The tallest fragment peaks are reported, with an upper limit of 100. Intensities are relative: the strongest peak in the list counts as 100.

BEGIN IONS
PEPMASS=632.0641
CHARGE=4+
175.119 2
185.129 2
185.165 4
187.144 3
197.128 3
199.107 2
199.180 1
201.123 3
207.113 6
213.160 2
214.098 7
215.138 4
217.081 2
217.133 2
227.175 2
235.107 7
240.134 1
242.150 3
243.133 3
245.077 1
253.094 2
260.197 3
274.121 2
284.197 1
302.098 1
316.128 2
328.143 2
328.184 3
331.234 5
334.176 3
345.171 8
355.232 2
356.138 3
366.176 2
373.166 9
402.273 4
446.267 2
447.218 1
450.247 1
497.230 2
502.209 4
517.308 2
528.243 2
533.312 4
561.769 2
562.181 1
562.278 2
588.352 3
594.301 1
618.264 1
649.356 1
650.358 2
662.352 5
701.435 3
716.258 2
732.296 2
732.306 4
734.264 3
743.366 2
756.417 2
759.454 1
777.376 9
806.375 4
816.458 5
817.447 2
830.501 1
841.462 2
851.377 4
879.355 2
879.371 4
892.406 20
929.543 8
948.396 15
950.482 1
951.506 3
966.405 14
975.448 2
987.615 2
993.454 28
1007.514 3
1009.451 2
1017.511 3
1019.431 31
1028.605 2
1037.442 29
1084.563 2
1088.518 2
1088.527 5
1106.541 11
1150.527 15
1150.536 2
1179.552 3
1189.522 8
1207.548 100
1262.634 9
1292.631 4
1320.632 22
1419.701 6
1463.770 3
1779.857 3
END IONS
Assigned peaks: 185.129 [internal AL], 185.165 [internal LV-CO], 187.144 [internal LT-CO], 197.128 [internal LT-H2O], 207.113 [internal FS-CO], 213.160 [internal LV], 215.138 [internal LT], 217.081 [internal TD], 235.107 [internal FS], 242.150 [internal ALG], 245.077 [internal DE], 253.094 [b2], 260.197 [y2], 274.121 [internal MAA], 284.197 [internal LGL], 331.234 [y3], 355.232 [internal ALGL], 366.176 [b3], 402.273 [y4], 497.230 [y9++], 533.312 [y5], 594.301 [y11-H2O++], 618.264 [b5], 662.352 [y6], 732.306 [b6], 777.376 [y7], 851.377 [a7], 879.371 [b7], 892.406 [y8], 948.396 [b8-H2O], 966.405 [b8], 975.448 [y9-H2O], 993.454 [y9], 1009.451 [a9], 1019.431 [b9-H2O], 1037.442 [b9], 1088.527 [y10-H2O], 1106.541 [y10], 1150.527 [b10], 1179.552 [a11], 1207.548 [b11], 1292.631 [a12], 1320.632 [b12], 1419.701 [b13]
Candidate sequences:
  DHLHDNFSALGLVLTDDEMAAIK (0.99)
Mods: none
Calculated monoisotopic mass: 2524.2268 Da
Matched intensity: 72%
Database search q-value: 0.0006
Protein: NADP-dependent oxidoreductase domain-containing protein (NEMVEDRAFT_v1g190239, A7SIT3)
Residues: 272-294
Organism: Nematostella vectensis
Measured neutral mass: 2524.227 Da

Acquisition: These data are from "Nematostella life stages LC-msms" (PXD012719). The sample was taken from Nematostella vectensis. Protein cleavage by trypsin. Spectra were acquired on Q Exactive. Fragment peaks have been charge-reduced to 1+ wherever their charge could be determined.